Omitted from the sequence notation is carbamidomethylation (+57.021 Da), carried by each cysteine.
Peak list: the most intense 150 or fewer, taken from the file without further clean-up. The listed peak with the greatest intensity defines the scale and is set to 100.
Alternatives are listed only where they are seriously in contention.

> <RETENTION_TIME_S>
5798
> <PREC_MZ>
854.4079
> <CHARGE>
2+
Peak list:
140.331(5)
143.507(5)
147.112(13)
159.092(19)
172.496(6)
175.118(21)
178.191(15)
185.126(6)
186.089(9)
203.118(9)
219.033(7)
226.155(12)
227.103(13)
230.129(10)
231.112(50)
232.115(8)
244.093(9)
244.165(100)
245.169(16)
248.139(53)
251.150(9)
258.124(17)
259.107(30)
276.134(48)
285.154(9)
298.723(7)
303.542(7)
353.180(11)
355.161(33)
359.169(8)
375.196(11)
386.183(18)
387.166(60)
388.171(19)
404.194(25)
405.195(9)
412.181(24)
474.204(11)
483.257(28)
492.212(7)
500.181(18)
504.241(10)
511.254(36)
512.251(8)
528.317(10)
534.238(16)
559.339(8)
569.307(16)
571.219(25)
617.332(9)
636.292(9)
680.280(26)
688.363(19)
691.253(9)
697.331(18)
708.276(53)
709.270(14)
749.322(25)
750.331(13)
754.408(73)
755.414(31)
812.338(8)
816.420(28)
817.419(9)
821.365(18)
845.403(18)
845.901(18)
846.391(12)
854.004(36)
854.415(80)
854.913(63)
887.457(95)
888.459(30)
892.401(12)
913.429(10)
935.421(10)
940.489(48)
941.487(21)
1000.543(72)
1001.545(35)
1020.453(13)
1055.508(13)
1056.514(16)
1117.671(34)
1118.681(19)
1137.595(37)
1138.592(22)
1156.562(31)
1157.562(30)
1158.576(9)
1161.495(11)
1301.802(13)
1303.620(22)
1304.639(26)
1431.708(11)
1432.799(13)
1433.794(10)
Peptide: QFQFTDWPEQGVPK with an M+1 precursor
Est. probability: 85%
PTMs: none
Calculated monoisotopic mass: 1705.8100 Da
Share of listed intensity explained: 44%
Observed mass: 1706.801 Da (M+1 peak)
Identified fragments:
147.112	y1
244.165	y2
528.317	y5
754.408	y7
940.489	y8
1055.508	y9
1156.562	y10
1303.620	y11
1431.708	y12
276.134	b2
404.194	b3
226.155	y2-H2O
258.124	b2-H2O
259.107	b2-NH3
386.183	b3-H2O
387.166	b3-NH3
534.238	b4-NH3
749.322	b6-H2O
935.421	b7-H2O
1161.495	b9-H2O
248.139	a2
845.403	prec-NH3++
285.154	internal QGV
355.161	internal PEQ
412.181	internal PEQG
492.212	internal QFTD
511.254	internal PEQGV
159.092	imm. W
245.169	y2 13C
388.171	b3-NH3 13C
405.195	b3 13C
750.331	b6-H2O 13C
755.414	y7 13C
845.901	prec-NH3++ 13C
941.487	y8 13C
1056.514	y9 13C
1157.562	y10 13C

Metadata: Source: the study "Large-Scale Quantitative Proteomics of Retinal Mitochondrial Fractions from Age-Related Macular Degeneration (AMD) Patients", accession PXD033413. The sample originates from Homo sapiens. Experimental condition: material: retinal pigment epithelium, organelle-enriched fraction; clinical group: early AMD (Minnesota Grading System stage 2). enzyme=trypsin. The instrument was Orbitrap Fusion Lumos.